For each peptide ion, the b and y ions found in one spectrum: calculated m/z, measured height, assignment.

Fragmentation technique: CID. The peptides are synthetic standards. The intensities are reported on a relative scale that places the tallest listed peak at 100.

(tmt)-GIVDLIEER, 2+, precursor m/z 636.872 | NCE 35
287.192	9	b1
304.162	42	y2
400.276	11	b2
433.204	2	y3
499.344	8	b3
546.288	2	y4
614.371	100	b4
659.372	86	y5
727.455	24	b5
774.399	6	y6
840.539	24	b6
873.468	10	y7
969.582	61	b7
986.552	3	y8
1098.624	19	b8

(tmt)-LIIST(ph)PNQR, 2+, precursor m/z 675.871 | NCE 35
303.178	2	y2
343.254	6	b1
456.338	8	b2
514.273	100	y4
569.422	9	b3
656.454	3	b4
782.319	3	y6
837.468	1	b5
895.403	3	y7
1008.487	3	y8
1048.564	2	b7
1176.623	2	b8

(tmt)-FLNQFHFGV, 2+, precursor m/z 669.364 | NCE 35
230.121	1	y4²⁺
322.176	3	y3
377.239	2	b1
459.235	8	y4
490.323	2	b2
508.779	100	b6²⁺
582.314	53	b7²⁺
604.366	3	b3
606.303	2	y5
610.824	27	b8²⁺
732.424	17	b4
848.405	1	y7
879.493	50	b5
961.489	1	y8
1016.552	12	b6

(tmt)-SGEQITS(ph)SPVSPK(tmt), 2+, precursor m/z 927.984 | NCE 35
317.202	4	b1
374.224	1	b2
376.276	28	y1
473.328	100	y2
503.266	18	b3
505.760	2	y7²⁺
556.284	6	y8²⁺
560.361	40	y3
631.325	17	b4
659.429	7	y4
741.376	9	y11²⁺
744.409	41	b5
756.482	77	y5
843.514	96	y6
845.457	29	b6
1010.512	7	y7
1012.455	2	b7
1099.487	4	b8
1111.560	5	y8
1196.540	2	b9
1224.644	6	y9
1295.608	14	b10
1352.702	1	y10
1382.640	5	b11
1479.693	3	b12
1481.745	2	y11
1538.766	3	y12

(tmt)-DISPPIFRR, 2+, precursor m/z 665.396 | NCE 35
344.716	2	y5²⁺
345.197	43	b1
393.243	13	y6²⁺
436.759	5	y7²⁺
458.281	11	b2
478.288	4	y3
493.301	100	y8²⁺
545.313	23	b3
578.340	29	b8²⁺
591.373	2	y4
642.366	16	b4
688.425	3	y5
785.478	17	y6
852.503	8	b6
872.510	10	y7
985.594	35	y8
999.571	7	b7
1155.672	68	b8

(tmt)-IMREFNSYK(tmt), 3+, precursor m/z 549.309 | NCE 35
315.702	25	b3²⁺
343.254	17	b1
376.276	100	y1
380.223	21	b4²⁺
453.757	8	b5²⁺
474.295	25	b2
508.766	4	y6²⁺
510.779	33	b6²⁺
539.339	79	y2
554.295	8	b7²⁺
586.817	21	y7²⁺
626.371	58	y3
635.826	12	b8²⁺
652.337	42	y8²⁺
740.414	25	y4
759.438	12	b4
887.482	12	y5
1016.525	8	y6